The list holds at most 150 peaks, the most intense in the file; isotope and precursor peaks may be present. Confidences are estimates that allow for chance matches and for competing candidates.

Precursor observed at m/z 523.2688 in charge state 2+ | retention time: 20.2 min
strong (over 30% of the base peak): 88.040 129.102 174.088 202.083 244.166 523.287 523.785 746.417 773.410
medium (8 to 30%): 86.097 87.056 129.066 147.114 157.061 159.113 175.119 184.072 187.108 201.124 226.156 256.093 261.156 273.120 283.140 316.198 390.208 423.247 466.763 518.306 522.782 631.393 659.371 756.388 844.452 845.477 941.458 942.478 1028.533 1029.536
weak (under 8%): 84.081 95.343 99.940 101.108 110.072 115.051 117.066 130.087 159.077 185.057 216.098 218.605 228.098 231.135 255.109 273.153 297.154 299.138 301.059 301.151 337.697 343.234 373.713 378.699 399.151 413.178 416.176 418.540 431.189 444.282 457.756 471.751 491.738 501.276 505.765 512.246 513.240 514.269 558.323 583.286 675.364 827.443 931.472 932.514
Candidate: NSANTNTVPK, 99%
Modifications: none | Cleavages seen: 9 of 9 | Stretches of unproven order: none
Explained peaks:
  147.114 y1
  244.166 y2
  343.234 y3
  444.282 y4
  558.323 y5
  659.371 y6
  773.410 y7
  844.452 y8
  931.472 y9
  202.083 b2
  273.120 b3
  129.102 y1-H2O
  130.087 y1-NH3
  226.156 y2-H2O
  756.388 y7-NH3
  378.699 y7-NH3²⁺
  184.072 b2-H2O
  185.057 b2-NH3
  255.109 b3-H2O
  256.093 b3-NH3
  87.056 a1
  174.088 a2
  514.269 precursor-H2O²⁺
  159.077 internal-SA
  201.124 internal-TV
  216.098 internal-NT
  431.189 internal-NTNT
  84.081 imm(K-NH3)
  101.108 imm(K)
Likely co-fragmented peptide: NSVDIKQSR (2+, m/z 523.78): y1 175.119, b3 301.151, y3 390.208, b4 416.176, y4 518.306, y5 631.393, y6 746.417, y8 932.514

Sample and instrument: The sample analysed here came from Homo sapiens. The sample: extract: MHC class I immunoprecipitated peptides. The peptides were measured without protease digestion. The instrument was orbitrap.